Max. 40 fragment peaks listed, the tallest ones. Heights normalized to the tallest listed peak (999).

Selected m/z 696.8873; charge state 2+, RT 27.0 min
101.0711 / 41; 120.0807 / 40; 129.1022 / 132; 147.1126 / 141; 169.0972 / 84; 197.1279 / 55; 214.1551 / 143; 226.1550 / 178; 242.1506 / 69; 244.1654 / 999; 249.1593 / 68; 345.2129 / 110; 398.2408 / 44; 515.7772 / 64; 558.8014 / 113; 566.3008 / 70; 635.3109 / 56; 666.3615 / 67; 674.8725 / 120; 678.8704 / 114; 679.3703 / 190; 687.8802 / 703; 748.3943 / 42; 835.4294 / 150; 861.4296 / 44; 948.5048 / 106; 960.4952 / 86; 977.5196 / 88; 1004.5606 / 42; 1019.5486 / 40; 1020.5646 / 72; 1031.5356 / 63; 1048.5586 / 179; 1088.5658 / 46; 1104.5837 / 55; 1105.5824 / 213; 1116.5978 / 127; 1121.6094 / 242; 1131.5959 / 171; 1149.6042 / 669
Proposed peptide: QLFERFGVATPK
ID confidence: near certain, 99%
Could also be: n/a
Mods: none
Molecular formula: C65H101N17O17
Precursor mass error: +2.8 ppm
Intensity explained: 73%
Bond coverage: 6 of 11
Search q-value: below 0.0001
Source protein: Succinate--CoA ligase [ADP-forming] subunit beta (sucC, B2UMH5)
Position in protein: 10-21
Species: Akkermansia muciniphila
Peak assignments: 101.07 (a1) | 120.08 (immonium F) | 129.10 (y1-H2O) | 147.11 (y1) | 214.16 (a2) | 226.16 (y2-H2O) | 242.15 (b2) | 244.17 (y2) | 345.21 (y3) | 398.24 (y4-H2O) | 515.78 (b9-H2O 2+) | 566.30 (b10-H2O 2+) | 687.88 (prec-H2O 2+) | 861.43 (b7-NH3) | 960.50 (b8-NH3) | 977.52 (b8) | 1004.56 (y9) | 1020.56 (a9) | 1031.54 (b9-NH3) | 1048.56 (b9) | 1121.61 (a10) | 1131.60 (b10-H2O) | 1149.60 (b10)
Probably co-isolated: IYPAISLSQSGTR [z=2] - 635.31 (y6) | 748.39 (y7) | 835.43 (y8) | 948.50 (y9) | 1019.55 (y10) | 1116.60 (y11)

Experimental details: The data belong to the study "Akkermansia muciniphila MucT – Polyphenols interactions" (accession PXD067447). This one is from Akkermansia muciniphila ATCC BAA-835. The sample: strain: MucT (ATCC BAA-835); material: cells; medium: basal medium; treatment: vehicle control; time: 12 h. Protease for the digest: trypsin. Note that the data were acquired on Orbitrap Exploris 480 with HCD fragmentation.